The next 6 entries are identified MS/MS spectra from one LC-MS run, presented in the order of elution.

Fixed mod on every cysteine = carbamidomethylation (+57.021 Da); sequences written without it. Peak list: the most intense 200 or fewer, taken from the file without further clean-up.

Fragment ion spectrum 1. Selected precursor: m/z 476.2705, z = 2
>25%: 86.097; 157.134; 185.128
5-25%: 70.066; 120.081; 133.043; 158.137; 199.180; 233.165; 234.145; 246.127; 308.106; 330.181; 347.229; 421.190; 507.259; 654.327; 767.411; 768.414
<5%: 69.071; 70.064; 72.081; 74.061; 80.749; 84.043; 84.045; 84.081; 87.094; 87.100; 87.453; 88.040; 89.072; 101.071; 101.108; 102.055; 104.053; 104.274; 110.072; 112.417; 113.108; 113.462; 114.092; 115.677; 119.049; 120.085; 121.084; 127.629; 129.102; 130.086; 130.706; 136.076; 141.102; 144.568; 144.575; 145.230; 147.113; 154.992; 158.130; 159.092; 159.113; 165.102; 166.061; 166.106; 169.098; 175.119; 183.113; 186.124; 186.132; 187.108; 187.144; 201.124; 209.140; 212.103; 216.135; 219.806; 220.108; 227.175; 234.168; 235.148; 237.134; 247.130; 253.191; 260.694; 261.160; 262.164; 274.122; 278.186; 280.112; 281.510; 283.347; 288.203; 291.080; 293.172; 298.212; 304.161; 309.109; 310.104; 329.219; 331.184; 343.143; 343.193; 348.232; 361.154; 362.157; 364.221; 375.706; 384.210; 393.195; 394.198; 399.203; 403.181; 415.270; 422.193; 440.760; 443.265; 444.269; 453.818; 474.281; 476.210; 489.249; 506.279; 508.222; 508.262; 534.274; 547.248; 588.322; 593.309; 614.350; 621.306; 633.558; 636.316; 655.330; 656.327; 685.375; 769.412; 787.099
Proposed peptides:
  AILFCISK (near certain)
Precursor error: +0.5 ppm | Bond coverage: 6 of 7
Annotated peaks: a2 = 157.134, Imm-L/I = 86.097, b2 = 185.128, internal LFC = 421.190, y5 = 654.327, y4 = 507.259, y6 = 767.411, y2 = 234.145, Imm-F = 120.081, internal LF-CO = 233.165, internal FC = 308.106, Imm-C(cam) = 133.043, a2 M+1 = 158.137, y3 = 347.229, y6 M+1 = 768.414, internal CI-CO = 246.127, internal IL-CO = 199.180, internal LF = 261.160, y5 M+1 = 655.330, y1 = 147.113, Imm-L/I M+1 = 87.100, y1-H2O = 129.102, internal LFC M+1 = 422.193, internal IL = 227.175, y4 M+1 = 508.262, internal CIS = 361.154, internal CI = 274.122, b3 = 298.212, y2-H2O = 216.135, b2 M+1 = 186.132, Imm-K-NH3 = 84.081, internal IS = 201.124, internal CIS-H2O = 343.143, y1-NH3 = 130.086, y6 M+2 = 769.412, y3 M+1 = 348.232, internal FC M+1 = 309.109, y2 M+1 = 235.148, y6^2 = 384.210, internal FCIS = 508.222, internal ILFC = 534.274, y3-H2O = 329.219, internal LF-CO M+1 = 234.168, internal FC-CO = 280.112, y4-H2O = 489.249, internal IS-H2O = 183.113, internal CIS M+1 = 362.157, Imm-F M+1 = 121.084, y5-H2O = 636.316, internal LF M+1 = 262.164, Imm-K = 101.108, internal CI-CO M+1 = 247.130

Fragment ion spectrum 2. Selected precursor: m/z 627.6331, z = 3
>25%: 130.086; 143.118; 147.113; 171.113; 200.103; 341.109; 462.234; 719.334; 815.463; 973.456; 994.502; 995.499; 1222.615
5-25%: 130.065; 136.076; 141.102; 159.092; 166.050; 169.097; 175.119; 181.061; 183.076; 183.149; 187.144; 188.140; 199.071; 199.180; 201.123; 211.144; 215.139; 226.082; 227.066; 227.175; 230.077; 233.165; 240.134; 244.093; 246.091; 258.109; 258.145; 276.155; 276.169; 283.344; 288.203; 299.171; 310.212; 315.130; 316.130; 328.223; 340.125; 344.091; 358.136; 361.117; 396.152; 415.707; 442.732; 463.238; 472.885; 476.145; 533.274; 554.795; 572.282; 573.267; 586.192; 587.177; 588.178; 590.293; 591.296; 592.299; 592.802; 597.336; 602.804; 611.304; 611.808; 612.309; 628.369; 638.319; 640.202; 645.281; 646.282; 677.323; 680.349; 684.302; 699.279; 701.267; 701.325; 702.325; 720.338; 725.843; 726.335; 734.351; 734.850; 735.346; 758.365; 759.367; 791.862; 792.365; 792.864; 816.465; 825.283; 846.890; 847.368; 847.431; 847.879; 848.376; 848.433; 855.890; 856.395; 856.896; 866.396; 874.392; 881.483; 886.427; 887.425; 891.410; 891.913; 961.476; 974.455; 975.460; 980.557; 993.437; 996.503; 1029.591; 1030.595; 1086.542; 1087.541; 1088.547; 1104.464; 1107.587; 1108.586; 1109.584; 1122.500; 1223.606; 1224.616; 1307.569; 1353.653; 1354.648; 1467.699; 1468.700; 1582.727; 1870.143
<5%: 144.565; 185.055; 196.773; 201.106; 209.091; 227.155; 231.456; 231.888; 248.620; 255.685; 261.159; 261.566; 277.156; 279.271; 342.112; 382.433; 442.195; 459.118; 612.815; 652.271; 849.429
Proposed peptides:
  VAQDNMDLFKEQWEK (near certain)
Precursor error: +0.0 ppm | Bond coverage: 14 of 14
Annotated peaks: a2 = 143.118, y7 = 994.502, b2 = 171.113, y1 = 147.113, y5 = 719.334, y9 = 1222.615, y3 = 462.234, y7 M+1 = 995.499, y1-NH3 = 130.086, internal AQ = 200.103, y6 = 847.431, Imm-W = 159.092, y2-H2O = 258.145, y8 = 1107.587, internal DN = 230.077, y6 M+1 = 848.433, y2 = 276.155, y12^2 = 791.862, y12^2 M+1 = 792.365, y14^2 M+1 = 891.913, internal QDN = 358.136, y4 = 590.293, y14^2 = 891.410, y8 M+1 = 1108.586, y5 M+1 = 720.338, internal QD = 244.093, y10 = 1353.653, y5-H2O = 701.325, y11^2 = 734.351, y13-H2O^2 = 846.890, internal WE = 316.130, y12 = 1582.727, y11^2 M+1 = 734.850, internal DNM = 361.117, y9^2 M+1 = 612.309, y13^2 M+1 = 856.395, y4 M+1 = 591.296, y4-H2O = 572.282, y5-H2O M+1 = 702.325, y12^2 M+2 = 792.864, y13^2 = 855.890, y10 M+1 = 1354.648, y8 M+2 = 1109.584, b3 = 299.171, y13^2 M+2 = 856.896, internal AQD = 315.130, internal LF-CO = 233.165, internal DNMD = 476.145, internal EQ = 258.109, internal NM = 246.091, y9^2 = 611.808, y11-NH3^2 = 725.843, internal FK = 276.169, y4-NH3 = 573.267, y11 M+1 = 1468.700, y11 = 1467.699, y7 M+2 = 996.503, y10^2 = 677.323, internal FKEQ = 533.274, y6-NH3^2 = 415.707, y4 M+2 = 592.299, y3 M+1 = 463.238, y11^2 M+2 = 735.346, y9-H2O^2 = 602.804, y6 M+2 = 849.429, internal AQ M+1 = 201.106, y2 M+1 = 277.156, y9^2 M+2 = 612.815, internal LF = 261.159

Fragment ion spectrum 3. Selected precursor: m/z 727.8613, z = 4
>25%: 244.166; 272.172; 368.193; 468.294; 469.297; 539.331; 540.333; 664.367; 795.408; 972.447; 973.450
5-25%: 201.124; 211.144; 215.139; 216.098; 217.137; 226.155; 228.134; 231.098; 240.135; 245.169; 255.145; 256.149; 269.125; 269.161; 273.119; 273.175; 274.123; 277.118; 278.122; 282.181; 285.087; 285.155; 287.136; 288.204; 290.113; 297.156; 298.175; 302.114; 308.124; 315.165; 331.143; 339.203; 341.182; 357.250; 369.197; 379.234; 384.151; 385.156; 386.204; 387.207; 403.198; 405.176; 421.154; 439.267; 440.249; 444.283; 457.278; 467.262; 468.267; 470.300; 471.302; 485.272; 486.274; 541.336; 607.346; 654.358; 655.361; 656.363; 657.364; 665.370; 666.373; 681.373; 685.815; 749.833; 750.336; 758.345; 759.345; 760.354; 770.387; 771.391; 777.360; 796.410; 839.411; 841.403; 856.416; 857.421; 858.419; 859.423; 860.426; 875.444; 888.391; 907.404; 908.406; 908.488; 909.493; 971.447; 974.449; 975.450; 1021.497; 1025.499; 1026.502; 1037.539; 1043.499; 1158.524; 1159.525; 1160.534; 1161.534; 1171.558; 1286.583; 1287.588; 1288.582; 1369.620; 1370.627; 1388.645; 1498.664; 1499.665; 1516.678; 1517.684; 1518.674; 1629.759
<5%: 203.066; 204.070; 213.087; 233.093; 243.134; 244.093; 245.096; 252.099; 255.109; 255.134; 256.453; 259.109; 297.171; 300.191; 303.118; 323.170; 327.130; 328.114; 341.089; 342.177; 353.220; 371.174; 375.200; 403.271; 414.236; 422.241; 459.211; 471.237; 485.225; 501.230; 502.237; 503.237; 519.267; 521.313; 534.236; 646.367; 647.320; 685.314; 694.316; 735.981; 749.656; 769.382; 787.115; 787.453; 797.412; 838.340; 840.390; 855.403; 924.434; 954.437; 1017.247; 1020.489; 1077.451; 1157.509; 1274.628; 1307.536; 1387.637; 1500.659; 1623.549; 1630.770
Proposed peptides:
  VANTVPLSVFHCTTQDTELMGYSIPK (very likely)
Precursor error: +0.5 ppm | Bond coverage: 11 of 25
Annotated peaks: y2 = 244.166, y6 = 664.367, b4-H2O = 368.193, y7 = 795.408, b5-H2O = 467.262, b4 = 386.204, y2-H2O = 226.155, y8 = 908.488, y7 M+1 = 796.410, y6 M+1 = 665.370, internal ANT-H2O = 269.125, internal NTV-H2O = 297.156, b5 = 485.272, b3 = 285.155, internal GYS-H2O = 290.113, a5 = 457.278, y8 M+1 = 909.493, internal GYS = 308.124, y4 = 444.283, y5 = 607.346, b4-H2O M+1 = 369.197, y9 = 1037.539, b4 M+1 = 387.207, y3 = 357.250, internal LSV-H2O = 282.181, internal PLSVFH = 681.373, internal NTV = 315.165, y2 M+1 = 245.169, y6 M+2 = 666.373, b5 M+1 = 486.274, internal TVP = 298.175, internal ANT = 287.136, b5-H2O M+1 = 468.267, y7 M+2 = 797.412, internal SVFH = 471.237, y9^2 = 519.267, internal LSV = 300.191, internal DTEL = 459.211

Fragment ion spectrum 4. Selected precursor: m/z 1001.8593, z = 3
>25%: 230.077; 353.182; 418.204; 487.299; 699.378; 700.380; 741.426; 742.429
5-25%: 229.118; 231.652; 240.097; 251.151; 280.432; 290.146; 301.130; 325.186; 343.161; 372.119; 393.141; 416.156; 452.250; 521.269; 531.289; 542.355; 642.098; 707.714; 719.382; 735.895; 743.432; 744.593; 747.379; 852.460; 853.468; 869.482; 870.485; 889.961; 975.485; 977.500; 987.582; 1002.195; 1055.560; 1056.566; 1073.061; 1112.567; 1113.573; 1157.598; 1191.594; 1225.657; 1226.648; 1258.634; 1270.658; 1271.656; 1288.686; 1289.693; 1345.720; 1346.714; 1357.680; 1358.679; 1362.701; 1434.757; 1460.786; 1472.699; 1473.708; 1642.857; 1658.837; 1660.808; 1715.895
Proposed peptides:
  [-17.0265]-QQLVSAHLDSLLGPQAHINLADPDGALAR (very likely)
Precursor error: -0.4 ppm | Bond coverage: 12 of 28
Annotated peaks: y7 = 699.378, y5 = 487.299, y7 M+1 = 700.380, b3 = 353.182, y11 = 1112.567, y11 M+1 = 1113.573, b7 = 747.379, y12 = 1225.657, b12 = 1288.686, internal LD = 229.118, b9 = 975.485, a3 = 325.186, b17^2 = 889.961, y13 = 1362.701, b13 = 1345.720, b4 = 452.250, b12-NH3 = 1271.656, b11-H2O = 1157.598, b12 M+1 = 1289.693, b2 = 240.097, internal HL = 251.151, b5-H2O = 521.269, b13 M+1 = 1346.714, a7 = 719.382

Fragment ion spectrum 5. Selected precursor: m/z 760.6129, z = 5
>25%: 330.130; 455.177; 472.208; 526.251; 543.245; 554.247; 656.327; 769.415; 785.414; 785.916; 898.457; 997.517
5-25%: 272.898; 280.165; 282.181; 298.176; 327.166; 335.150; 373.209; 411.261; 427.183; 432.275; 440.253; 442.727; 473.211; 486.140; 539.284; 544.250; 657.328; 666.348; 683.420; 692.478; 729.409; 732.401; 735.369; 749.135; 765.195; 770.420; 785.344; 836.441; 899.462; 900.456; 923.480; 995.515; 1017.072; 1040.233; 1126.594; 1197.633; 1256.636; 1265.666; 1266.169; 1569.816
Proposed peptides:
  QIDDVLSVASIKPTVLQVEGHPYLAQVELLAHCR (very likely)
Precursor error: +3.8 ppm | Bond coverage: 9 of 33
Annotated peaks: y4 = 543.245, b4-NH3 = 455.177, y5 = 656.327, y6 = 769.415, y7 = 898.457, y13^2 = 785.414, y13^2 M+1 = 785.916, b4 = 472.208, internal DDV = 330.130, y8 = 997.517, b5-NH3 = 554.247, y6 M+1 = 770.420, b9-H2O = 923.480, y7 M+1 = 899.462, y2 = 335.150, b6-H2O = 666.348, y13 = 1569.816, y22^2 = 1265.666, internal PTV = 298.176, y4 M+1 = 544.250, y5 M+1 = 657.328, y22^2 M+1 = 1266.169, b4 M+1 = 473.211, internal PTVL = 411.261, internal PTV-H2O = 280.165

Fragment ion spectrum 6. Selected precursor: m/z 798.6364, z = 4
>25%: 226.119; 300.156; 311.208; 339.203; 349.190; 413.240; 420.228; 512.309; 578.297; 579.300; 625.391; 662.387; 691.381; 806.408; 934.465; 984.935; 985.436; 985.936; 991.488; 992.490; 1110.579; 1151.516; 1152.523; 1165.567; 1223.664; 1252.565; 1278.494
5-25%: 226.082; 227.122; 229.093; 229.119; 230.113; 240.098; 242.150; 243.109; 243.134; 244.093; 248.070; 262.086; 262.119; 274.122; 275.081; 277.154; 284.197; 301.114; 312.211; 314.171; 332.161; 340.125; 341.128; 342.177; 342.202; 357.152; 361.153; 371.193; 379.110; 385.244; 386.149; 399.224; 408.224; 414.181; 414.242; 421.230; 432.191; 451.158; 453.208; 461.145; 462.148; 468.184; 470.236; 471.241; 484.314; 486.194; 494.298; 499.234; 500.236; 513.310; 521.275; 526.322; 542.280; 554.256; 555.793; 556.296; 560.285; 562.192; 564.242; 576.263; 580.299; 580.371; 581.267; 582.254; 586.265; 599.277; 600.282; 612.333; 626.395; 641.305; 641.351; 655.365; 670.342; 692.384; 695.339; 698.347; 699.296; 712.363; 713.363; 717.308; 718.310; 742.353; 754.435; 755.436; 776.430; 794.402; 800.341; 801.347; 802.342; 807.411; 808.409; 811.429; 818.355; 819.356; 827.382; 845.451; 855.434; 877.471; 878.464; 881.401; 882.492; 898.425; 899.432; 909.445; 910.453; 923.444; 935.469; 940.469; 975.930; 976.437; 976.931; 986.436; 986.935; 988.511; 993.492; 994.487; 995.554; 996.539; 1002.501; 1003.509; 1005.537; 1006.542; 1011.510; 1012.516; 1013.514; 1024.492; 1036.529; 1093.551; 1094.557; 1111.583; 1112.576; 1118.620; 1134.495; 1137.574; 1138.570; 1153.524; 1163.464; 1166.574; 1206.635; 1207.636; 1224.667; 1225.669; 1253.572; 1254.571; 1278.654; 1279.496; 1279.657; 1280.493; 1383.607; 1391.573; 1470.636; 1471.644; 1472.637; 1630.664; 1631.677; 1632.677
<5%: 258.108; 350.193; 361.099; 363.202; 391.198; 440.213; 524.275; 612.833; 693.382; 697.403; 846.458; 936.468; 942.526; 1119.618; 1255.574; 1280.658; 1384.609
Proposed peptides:
  IVAEVLEQNNLPGAICSMTCGGADIGTAMAK (near certain)
Precursor error: +1.1 ppm | Bond coverage: 22 of 30
Annotated peaks: y6 = 578.297, y11 = 991.488, internal PGA = 226.119, b5 = 512.309, y7 = 691.381, y8 = 806.408, b4 = 413.240, y20^2 M+1 = 985.436, y20^2 = 984.935, y13 = 1252.565, b10 = 1110.579, y12 = 1151.516, y11 M+1 = 992.490, y10 = 934.465, internal VAE = 300.156, b11 = 1223.664, y6 M+1 = 579.300, y20^2 M+2 = 985.936, y3 = 349.190, b6 = 625.391, y4 = 420.228, internal LPGA = 339.203, y12 M+1 = 1152.523, internal PGAIC = 499.234, b7 = 754.435, b10-NH3 = 1093.551, y13 M+1 = 1253.572, b10 M+1 = 1111.583, y7 M+1 = 692.384, y5 = 521.275, b3 = 284.197, y10 M+1 = 935.469, b11 M+1 = 1224.667, b8 = 882.492, y11 M+2 = 993.492, y8 M+1 = 807.411, internal VAEV = 399.224, y16 = 1630.664, internal PGAICS = 586.265, b9 = 996.539, y16 M+1 = 1631.677, y15 = 1470.636, internal NN = 229.093, internal LE = 243.134, y15 M+1 = 1471.644, y20^2 M+3 = 986.436, a4 = 385.244, b5-H2O = 494.298, y12 M+2 = 1153.524, b5 M+1 = 513.310, y13 M+2 = 1254.571, internal GAI = 242.150, a5 = 484.314, y16 M+2 = 1632.677, b4 M+1 = 414.242, internal TC = 262.086, internal EVL = 342.202, internal GGAD = 301.114, b10-NH3 M+1 = 1094.557, y11 M+3 = 994.487, y14 = 1383.607, internal LEQ = 371.193, y8 M+2 = 808.409, b7 M+1 = 755.436, internal ICS = 361.153, b6 M+1 = 626.395, internal EQNN = 486.194, y12^2 = 576.263, internal QNNL = 470.236, y6-H2O = 560.285, internal QNN = 357.152, internal IC = 274.122, internal EQ-H2O = 240.098, internal PGA M+1 = 227.122, y20-H2O^2 M+1 = 976.437, internal QN = 243.109, y6 M+2 = 580.299, internal CGG = 275.081, internal NNL = 342.177, b11 M+2 = 1225.669, y12-NH3 = 1134.495, internal CSM = 379.110, y20-H2O^2 M+2 = 976.931, internal CS = 248.070, y20-H2O^2 = 975.930, y3-NH3 = 332.161, internal PGAIC M+1 = 500.236, internal AICS = 432.191, y15 M+2 = 1472.637, internal EV = 229.119, internal GTA = 230.113, y4 M+1 = 421.230, b11-NH3 M+1 = 1207.636, internal GAD = 244.093, b11-NH3 = 1206.635, internal EQ = 258.108, y3 M+1 = 350.193, internal CSM-H2O = 361.099, y7 M+2 = 693.382, y14 M+1 = 1384.609, y10 M+2 = 936.468, y13 M+3 = 1255.574

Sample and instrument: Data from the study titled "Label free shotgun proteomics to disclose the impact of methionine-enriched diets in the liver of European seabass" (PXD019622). Sampled organism(s): Dicentrarchus labrax. European seabass juveniles were fed plant-based diets with four dietary methionine levels (0.77%, 1%, 1.36% and 1.66% w/w; 1% is the reference diet) for 85 days in triplicate tanks. Liver proteomes of three fish per tank (nine per diet) were compared by label-free shotgun proteomics to assess the hepatic response to methionine supplementation. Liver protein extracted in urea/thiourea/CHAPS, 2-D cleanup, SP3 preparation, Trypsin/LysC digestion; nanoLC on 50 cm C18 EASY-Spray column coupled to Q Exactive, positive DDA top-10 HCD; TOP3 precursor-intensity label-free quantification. Sample details: material: liver; time: 85 days of feeding. The digestion used trypsin. MS used: Q Exactive.